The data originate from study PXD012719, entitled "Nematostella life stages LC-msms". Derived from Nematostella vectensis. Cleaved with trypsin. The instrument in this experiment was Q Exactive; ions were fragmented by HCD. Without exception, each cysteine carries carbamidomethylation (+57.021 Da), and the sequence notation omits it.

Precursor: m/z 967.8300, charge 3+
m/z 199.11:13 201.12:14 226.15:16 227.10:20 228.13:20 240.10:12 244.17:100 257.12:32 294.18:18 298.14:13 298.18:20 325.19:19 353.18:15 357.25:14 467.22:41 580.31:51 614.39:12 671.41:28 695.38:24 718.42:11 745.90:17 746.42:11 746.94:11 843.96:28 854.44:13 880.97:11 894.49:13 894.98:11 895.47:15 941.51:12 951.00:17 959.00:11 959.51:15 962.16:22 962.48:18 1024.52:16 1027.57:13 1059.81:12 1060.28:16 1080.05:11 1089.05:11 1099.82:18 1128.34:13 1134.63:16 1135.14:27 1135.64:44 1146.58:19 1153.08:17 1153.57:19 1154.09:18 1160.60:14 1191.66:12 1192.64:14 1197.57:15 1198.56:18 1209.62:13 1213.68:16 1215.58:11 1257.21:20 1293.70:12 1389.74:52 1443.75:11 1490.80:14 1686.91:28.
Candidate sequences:
1. QGALNLEQMETPVTPEAMKELFSIPK (confidence 90%)
PTMs: none | Molecular formula: C128H209N31O41S2 | Mass error: +0.6 ppm | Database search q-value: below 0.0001 | Protein match: phosphoenolpyruvate carboxykinase (GTP) (NEMVEDRAFT_v1g166171, A7S417) | Protein positions: 561-586 | Protein's organism: Nematostella vectensis | Observed mass: 2900.468 Da | Residues whose order the peaks leave open: Q1-A3, L4-N5, E7-Q8, P12-V13, P15-S23, P25-K26
Labelled peaks: 199.11 is TP internal, 201.12 is VT internal, 226.15 is y2-H2O, 227.10 is PE internal, 228.13 is LN internal, 240.10 is b3-NH3, 244.17 is y2, 257.12 is b3, 298.14 is PEA internal, 298.18 is TPV internal, 353.18 is b4-NH3, 357.25 is y3, 467.22 is b5-NH3, 580.31 is b6-NH3, 695.38 is y12²⁺, 745.90 is y13²⁺, 843.96 is y15²⁺, 854.44 is b8, 894.49 is y16²⁺, 959.00 is y17²⁺, 959.51 is y17²⁺+i, 962.16 is p-NH3³⁺, 1024.52 is y18²⁺, 1080.05 is y19-NH3²⁺, 1153.08 is y20²⁺, 1197.57 is b11-H2O, 1198.56 is b11-NH3, 1209.62 is y21²⁺, 1215.58 is b11, 1389.74 is y12, 1490.80 is y13, 1686.91 is y15